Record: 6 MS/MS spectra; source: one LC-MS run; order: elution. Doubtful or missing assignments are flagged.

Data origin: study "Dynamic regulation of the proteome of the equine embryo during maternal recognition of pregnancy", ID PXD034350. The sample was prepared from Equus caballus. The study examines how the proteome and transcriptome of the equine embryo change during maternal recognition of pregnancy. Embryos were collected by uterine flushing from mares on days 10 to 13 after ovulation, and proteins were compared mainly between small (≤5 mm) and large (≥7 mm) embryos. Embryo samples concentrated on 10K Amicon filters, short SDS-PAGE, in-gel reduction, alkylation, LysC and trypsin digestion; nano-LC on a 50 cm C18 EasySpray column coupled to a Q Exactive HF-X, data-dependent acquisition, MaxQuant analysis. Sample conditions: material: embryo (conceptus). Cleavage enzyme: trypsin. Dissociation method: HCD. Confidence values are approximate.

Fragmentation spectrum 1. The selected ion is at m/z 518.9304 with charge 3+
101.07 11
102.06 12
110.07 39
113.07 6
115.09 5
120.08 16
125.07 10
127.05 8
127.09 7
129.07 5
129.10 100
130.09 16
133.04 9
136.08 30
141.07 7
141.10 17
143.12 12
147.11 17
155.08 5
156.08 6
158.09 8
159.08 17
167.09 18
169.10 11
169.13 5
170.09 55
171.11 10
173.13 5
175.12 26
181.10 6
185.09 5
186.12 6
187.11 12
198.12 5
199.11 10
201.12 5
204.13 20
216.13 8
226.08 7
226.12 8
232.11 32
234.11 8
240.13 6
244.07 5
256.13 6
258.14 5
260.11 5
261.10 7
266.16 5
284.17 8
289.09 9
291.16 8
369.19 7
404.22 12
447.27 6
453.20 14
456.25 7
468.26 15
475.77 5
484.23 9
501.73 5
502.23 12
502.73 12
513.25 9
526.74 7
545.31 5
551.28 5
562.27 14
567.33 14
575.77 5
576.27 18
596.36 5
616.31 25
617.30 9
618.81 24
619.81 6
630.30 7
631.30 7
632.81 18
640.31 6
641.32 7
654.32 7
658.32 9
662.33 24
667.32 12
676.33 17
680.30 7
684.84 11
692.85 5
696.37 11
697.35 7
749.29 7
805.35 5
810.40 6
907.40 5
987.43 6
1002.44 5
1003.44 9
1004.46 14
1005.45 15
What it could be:
1. RPDVVENQPDAASR isolated at M+1 (moderate)
Fragment assignments: y1 = 175.12; y6 = 616.31; b10^2 iso1 = 576.27; b4 = 468.26; b5 = 567.33; y4 = 404.22; immonium E = 102.06; y5-NH3 = 502.23; immonium Q = 101.07; b6 = 696.37; b4-NH3^2 = 226.12; b5^2 = 284.17; y1-NH3 = 158.09; b3 = 369.19; b7 = 810.40; y9 = 987.43; b10^2 = 575.77

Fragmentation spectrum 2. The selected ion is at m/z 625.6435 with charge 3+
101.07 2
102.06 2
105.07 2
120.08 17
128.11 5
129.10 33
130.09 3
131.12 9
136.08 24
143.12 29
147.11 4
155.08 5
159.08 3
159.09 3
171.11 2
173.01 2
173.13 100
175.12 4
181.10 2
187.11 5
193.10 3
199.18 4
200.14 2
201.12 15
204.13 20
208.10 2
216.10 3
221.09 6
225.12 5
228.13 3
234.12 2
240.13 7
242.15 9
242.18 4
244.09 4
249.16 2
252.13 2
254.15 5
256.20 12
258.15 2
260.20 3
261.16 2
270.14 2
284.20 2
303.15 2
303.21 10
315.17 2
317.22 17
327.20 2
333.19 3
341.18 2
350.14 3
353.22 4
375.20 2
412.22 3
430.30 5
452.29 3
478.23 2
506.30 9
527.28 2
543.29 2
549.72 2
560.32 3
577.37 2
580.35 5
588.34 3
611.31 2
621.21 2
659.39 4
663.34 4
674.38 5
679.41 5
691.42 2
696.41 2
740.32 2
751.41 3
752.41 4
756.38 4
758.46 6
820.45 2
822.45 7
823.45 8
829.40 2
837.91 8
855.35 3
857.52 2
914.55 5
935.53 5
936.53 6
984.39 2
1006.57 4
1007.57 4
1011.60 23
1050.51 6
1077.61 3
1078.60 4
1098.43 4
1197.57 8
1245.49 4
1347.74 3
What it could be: unidentified

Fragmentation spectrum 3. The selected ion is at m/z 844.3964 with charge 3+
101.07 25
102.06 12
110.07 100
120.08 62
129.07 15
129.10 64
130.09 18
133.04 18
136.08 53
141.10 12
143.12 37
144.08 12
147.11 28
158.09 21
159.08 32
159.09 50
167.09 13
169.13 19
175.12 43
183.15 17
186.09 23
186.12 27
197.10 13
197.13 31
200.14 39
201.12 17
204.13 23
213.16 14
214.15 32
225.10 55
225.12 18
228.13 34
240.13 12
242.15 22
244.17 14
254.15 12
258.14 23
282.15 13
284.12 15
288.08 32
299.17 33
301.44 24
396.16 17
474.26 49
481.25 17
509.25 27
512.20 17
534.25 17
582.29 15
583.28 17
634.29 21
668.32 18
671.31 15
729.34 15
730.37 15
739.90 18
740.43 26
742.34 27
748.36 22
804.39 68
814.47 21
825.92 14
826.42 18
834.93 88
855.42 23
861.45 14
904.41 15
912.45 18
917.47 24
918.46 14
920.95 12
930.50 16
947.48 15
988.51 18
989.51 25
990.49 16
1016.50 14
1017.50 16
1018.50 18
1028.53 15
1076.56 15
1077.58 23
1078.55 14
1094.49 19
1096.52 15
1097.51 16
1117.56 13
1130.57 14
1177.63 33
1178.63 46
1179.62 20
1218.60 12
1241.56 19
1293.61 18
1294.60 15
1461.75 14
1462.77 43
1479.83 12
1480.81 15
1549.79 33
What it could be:
1. AGKYEQAIQ[+0.9840]C[+57.0215]YTEAIGLC[+57.0215]PTEK (moderate)
2. AGKYEQAIQC[+57.0215]YTEAIGLC[+57.0215]PTEK isolated at M+1 (very low)
Either deamidation, or the instrument picked a heavier isotope.
Source protein: Mitochondrial import receptor subunit TOM70 (TOMM70, F6UZ00)
Fragment assignments for the first candidate: y7 = 804.39; y1-H2O = 129.10; b3-H2O^2 = 120.08; immonium Y = 136.08; y4 = 474.26; y1 = 147.11; a2 = 101.07; y8 = 917.47; y2-H2O = 258.14; int AIG = 242.15; b7 = 748.36; y5 = 634.29; immonium C(cam) = 133.04; y9 = 988.51; y1-NH3 = 130.09; b9 = 990.49; b7-H2O = 730.37; b2 = 129.07; b8 = 861.45; y10 = 1117.56; immonium E = 102.06; y11 = 1218.60; b3-NH3 = 240.13

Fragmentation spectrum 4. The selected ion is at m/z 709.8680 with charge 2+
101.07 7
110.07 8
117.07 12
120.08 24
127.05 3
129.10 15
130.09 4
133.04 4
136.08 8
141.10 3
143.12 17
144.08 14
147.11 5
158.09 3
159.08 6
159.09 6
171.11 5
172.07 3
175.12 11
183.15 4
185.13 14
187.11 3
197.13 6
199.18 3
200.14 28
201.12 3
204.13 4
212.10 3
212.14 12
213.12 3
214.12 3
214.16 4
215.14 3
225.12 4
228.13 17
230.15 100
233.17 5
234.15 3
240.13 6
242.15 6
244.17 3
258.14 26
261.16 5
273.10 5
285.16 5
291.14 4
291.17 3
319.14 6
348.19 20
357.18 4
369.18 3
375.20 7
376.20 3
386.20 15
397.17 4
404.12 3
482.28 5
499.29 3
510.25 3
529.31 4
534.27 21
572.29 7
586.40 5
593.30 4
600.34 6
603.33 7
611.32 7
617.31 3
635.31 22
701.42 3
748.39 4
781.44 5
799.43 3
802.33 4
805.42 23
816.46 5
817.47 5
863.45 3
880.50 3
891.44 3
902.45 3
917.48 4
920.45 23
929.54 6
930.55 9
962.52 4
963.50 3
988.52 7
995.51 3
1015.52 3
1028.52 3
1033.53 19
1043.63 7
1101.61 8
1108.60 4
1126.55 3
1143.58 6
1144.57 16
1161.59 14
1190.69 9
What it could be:
1. [+57.0215]-SIQLDGLTWGGSK (moderate)
Fragment assignments: a2 = 230.15; b2 = 258.14; y9 = 920.45; y8 = 805.42; y6 = 635.31; y5 = 534.27; y4 = 348.19; y10 = 1033.53; int GL-CO = 143.12; y11-NH3 = 1144.57; y1-H2O = 129.10; b3 = 386.20; y11 = 1161.59; a1 = 117.07; immonium Q = 101.07; y11-H2O^2 = 572.29; int IQ = 242.15; int LT-H2O = 197.13; b2-H2O = 240.13; immonium W = 159.09; y11-H2O = 1143.58; int GL = 171.11; y1 = 147.11; y1-NH3 = 130.09; int QLD = 357.18; y7 = 748.39; int IQ-CO = 214.16; b4 = 499.29; y10-H2O = 1015.52; int LT = 215.14; b3-NH3 = 369.18; y2 = 234.15; y6-H2O = 617.31

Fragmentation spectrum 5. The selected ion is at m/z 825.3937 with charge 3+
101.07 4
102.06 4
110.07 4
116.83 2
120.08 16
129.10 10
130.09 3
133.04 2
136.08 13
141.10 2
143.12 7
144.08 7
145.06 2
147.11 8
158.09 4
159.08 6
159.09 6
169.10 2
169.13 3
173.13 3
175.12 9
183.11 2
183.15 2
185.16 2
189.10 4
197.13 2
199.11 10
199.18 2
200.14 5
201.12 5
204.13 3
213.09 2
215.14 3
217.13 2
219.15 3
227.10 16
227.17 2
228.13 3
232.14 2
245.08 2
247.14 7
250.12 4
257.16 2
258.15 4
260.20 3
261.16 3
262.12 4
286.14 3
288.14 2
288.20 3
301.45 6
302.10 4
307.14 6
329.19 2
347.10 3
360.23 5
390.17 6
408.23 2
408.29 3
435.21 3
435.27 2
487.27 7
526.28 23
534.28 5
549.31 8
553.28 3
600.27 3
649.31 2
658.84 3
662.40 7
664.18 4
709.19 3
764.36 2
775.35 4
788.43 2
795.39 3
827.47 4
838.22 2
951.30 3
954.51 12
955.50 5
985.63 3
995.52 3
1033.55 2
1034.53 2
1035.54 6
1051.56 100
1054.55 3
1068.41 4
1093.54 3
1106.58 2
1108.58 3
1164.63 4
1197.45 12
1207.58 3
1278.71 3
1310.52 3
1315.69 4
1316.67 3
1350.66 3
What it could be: no peptide assigned

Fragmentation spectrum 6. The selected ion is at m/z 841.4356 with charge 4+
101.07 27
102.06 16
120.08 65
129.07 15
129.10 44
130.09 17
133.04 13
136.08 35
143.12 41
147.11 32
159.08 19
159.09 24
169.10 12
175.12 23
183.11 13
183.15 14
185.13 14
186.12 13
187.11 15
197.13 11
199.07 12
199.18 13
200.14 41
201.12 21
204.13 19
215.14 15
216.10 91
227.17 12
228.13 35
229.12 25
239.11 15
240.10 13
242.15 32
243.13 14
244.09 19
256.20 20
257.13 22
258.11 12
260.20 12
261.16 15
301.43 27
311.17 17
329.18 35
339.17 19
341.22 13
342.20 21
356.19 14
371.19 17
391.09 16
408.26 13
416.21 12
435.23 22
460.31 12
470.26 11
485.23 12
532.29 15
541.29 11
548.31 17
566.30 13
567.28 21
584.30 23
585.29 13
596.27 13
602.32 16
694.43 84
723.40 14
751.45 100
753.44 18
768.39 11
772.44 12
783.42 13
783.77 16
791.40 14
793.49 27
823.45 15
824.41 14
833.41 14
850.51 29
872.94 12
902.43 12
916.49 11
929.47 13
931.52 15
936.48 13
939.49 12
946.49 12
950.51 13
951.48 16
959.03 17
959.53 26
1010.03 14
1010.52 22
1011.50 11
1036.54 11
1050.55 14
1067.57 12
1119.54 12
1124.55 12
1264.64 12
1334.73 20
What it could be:
1. TNLSSVDDC[+57.0215]VQQVVELLQEQNIVPH[+57.0215]TVIK (very low)
2. TNLSSVDDC[+57.0215]VQQVVELLQE[+57.0215]QNIVPHTVIK (very low)
Same sequence; the site is what is uncertain.
Fragment assignments for the first candidate: y6 = 751.45; b2 = 216.10; y1-H2O = 129.10; b3 = 329.18; y1 = 147.11; y7 = 850.51; immonium Q = 101.07; y16^2 iso1 = 959.53; b6-H2O = 584.30; int VEL = 342.20; y11 = 1334.73; y1-NH3 = 130.09; y16^2 = 959.03; b3-H2O = 311.17; int LQE = 371.19; b6 = 602.32; immonium E = 102.06; int DDC[+57.0215] = 391.09; int VQQ = 356.19; y12-NH3^2 = 723.40; b6-NH3 = 585.29; immonium C(cam) = 133.04; y2 = 260.20; b5-H2O = 485.23; y4 = 460.31; b4 = 416.21; b2-NH3 = 199.07